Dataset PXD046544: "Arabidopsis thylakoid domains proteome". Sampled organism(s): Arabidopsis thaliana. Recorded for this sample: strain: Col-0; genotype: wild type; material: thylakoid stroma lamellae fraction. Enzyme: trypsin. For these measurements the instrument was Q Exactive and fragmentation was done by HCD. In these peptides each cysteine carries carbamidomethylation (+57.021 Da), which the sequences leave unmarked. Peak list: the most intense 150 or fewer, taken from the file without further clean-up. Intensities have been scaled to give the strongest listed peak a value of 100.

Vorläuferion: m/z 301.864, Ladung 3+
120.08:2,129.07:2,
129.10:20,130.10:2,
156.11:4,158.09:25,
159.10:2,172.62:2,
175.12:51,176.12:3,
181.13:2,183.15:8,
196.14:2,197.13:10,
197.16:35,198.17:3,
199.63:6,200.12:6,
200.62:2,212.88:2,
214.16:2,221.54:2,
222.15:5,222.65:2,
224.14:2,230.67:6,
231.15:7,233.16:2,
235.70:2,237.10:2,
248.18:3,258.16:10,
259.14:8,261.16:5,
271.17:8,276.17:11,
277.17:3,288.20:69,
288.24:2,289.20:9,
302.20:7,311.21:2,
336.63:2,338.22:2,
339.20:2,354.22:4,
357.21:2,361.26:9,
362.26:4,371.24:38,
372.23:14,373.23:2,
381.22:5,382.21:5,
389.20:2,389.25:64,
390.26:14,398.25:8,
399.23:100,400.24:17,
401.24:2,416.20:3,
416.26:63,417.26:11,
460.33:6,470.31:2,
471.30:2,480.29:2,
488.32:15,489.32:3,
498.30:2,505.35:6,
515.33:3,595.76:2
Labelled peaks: 120.08 (imm(F)), 158.09 (y1-NH3), 159.10 (y1-NH3 M+1), 175.12 (y1), 176.12 (y1 M+1), 200.12 (y3-NH3²⁺), 200.62 (y3-NH3²⁺ M+1), 233.16 (int. FL-CO), 248.18 (a2), 258.16 (b2-H2O), 259.14 (b2-NH3), 261.16 (int. FL), 271.17 (y2-NH3), 276.17 (b2), 277.17 (b2 M+1), 288.20 (y2), 289.20 (y2 M+1), 361.26 (a3), 371.24 (b3-H2O), 389.25 (b3), 390.26 (b3 M+1), 398.25 (y3-H2O), 399.23 (y3-NH3), 400.24 (y3-NH3 M+1), 401.24 (y3-NH3 M+2), 416.26 (y3), 417.26 (y3 M+1), 460.33 (a4), 470.31 (b4-H2O), 488.32 (b4), 489.32 (b4 M+1), 498.30 (y4-NH3), 515.33 (y4)
Candidate sequences:
* KFLVQLR | 99%
Modifications: none
Chemical formula: C43H74N12O9
Monoisotopic mass: 902.5702 Da
Explained intensity: 75%
Source protein: ATP synthase subunit alpha, chloroplastic (atpA, P56757)
Species: Arabidopsis thaliana
Observed mass: 902.570 Da